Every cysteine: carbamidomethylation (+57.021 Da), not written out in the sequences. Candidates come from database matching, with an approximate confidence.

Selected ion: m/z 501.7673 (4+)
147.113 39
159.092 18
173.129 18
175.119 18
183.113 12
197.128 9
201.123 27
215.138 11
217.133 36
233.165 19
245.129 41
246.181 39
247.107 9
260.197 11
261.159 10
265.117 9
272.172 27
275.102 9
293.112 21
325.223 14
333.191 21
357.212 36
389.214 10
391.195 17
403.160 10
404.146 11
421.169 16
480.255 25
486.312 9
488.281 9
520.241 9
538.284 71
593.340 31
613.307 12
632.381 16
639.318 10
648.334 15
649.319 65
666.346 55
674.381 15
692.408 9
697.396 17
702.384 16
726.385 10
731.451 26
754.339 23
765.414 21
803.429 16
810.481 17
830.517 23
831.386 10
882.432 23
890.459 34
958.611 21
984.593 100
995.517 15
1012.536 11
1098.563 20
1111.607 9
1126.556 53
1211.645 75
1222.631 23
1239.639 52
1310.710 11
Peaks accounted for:
147.113: y(1)
246.181: y(2)
538.284: y(4)
666.346: y(5)
765.414: y(6)
391.195: b(3)
639.318: b(5)
754.339: b(6)
882.432: b(7)
1126.556: b(9)
1239.639: b(10)
357.212: y(3)-H2O
648.334: y(5)-H2O
649.319: y(5)-NH3
1098.563: a(9)
1211.645: a(10)
403.160: internal QYE-H2O
421.169: internal QYE
520.241: internal VQYE
Candidate peptides:
- KFDFTDKPFIVQYEVK	99%
Modified residues: none | Precursor mass error: -0.2 ppm | Bond coverage: 10 of 15 | Protein match: Calnexin (NEMVEDRAFT_v1g80092, A7RFV3) | Protein positions: 56-71 | Species: Nematostella vectensis

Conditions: The sample was sourced from Nematostella vectensis. The proteins underwent trypsin digestion. MS instrument: Q Exactive. Peaks come from MaxQuant's processed lists, in which most multiply charged fragments are given as 1+.